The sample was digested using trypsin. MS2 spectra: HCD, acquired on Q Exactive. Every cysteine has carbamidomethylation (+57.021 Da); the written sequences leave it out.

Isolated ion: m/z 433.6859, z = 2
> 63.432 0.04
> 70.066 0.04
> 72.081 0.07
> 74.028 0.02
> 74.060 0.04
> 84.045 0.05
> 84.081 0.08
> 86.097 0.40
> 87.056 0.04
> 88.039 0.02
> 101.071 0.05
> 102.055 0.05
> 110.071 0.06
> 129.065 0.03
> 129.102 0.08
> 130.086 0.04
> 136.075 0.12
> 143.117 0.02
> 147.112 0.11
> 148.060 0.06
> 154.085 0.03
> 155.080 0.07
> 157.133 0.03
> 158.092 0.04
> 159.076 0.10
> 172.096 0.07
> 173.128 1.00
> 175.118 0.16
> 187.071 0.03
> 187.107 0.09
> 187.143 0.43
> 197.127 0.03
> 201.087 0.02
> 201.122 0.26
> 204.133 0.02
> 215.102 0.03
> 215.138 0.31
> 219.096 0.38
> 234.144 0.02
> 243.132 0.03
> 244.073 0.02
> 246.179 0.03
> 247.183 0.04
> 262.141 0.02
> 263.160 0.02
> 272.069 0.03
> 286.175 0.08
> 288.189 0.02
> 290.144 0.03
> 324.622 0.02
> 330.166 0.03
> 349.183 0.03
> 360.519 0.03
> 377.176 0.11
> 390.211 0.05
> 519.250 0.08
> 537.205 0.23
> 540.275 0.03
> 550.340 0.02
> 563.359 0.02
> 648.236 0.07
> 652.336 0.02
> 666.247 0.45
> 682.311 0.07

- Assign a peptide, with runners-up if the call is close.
  SLECSDR
Confidence: almost certain

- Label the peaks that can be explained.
  y1 = 175.118 | y2 = 290.144 | y3 = 377.176 | y4 = 537.205 | y5 = 666.247 | b2 = 201.122 | b3 = 330.166 | y1-17 = 158.092 | y5-18 = 648.236 | y5-18^2 = 324.622 | a2 = 173.128 | LE-28 internal = 215.138 | LE internal = 243.132 | immonium E-18 = 84.045 | immonium L/I = 86.097 | immonium D = 88.039 | immonium E = 102.055

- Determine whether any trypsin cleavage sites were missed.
  No site was missed.

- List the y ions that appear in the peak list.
  y1, y2, y3, y4 and y5.